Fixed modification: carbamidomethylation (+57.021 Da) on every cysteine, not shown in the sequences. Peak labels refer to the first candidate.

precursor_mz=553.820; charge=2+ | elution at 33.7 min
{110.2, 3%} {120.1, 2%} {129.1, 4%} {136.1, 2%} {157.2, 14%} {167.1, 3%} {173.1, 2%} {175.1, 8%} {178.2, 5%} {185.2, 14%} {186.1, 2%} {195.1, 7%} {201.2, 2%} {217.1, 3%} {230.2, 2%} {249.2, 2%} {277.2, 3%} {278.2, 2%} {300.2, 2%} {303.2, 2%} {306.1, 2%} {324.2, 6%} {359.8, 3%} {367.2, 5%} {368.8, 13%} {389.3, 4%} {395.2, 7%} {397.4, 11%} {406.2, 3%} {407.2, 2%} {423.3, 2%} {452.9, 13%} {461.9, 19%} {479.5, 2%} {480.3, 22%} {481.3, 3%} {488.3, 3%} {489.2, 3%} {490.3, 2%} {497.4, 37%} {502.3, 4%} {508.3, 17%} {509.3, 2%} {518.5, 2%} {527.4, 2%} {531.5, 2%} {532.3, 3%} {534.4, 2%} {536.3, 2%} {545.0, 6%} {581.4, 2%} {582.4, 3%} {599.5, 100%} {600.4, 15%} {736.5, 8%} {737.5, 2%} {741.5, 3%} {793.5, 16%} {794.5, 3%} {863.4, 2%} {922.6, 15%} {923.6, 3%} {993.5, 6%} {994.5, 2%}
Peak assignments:
175.1	y1 +R
389.3	y3 +TL
502.3	y4 +L
599.5	y5 +P
736.5	y6 +H
368.8	y6(2+)
793.5	y7 +G
397.4	y7(2+)
922.6	y8 +E
461.9	y8(2+)
993.5	y9 +A
497.4	y9(2+)
185.2	b2 +IA
508.3	b5 +EGH
581.4	y5-H2O
582.4	y5-NH3
452.9	y8-H2O(2+)
167.1	b2-H2O
480.3	a5
157.2	a2 or y1-H2O
545.0	p-H2O(2+)
110.2	Imm-H
509.3	b5 iso1
600.4	y5 iso1
737.5	y6 iso1
794.5	y7 iso1
923.6	y8 iso1
994.5	y9 iso1
Proposed sequence: IAEGHPLTLR (99%)
Mods: none | Formula: C49H83N15O14 | Share of listed intensity explained: 79% | Bond coverage: 8 of 9 | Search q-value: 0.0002 | Observed mass: 1105.625 Da | Order taken from the database: T8-L9

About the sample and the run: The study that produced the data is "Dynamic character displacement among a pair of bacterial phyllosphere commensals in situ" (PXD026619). Organisms in this study: Rhizobium sp. Leaf68 and Sphingomonas sp. Leaf257. Enzyme: trypsin. The instrument was Orbitrap Fusion, and the fragmentation method was HCD. Fragment masses are of low resolution, good to about 0.5 m/z.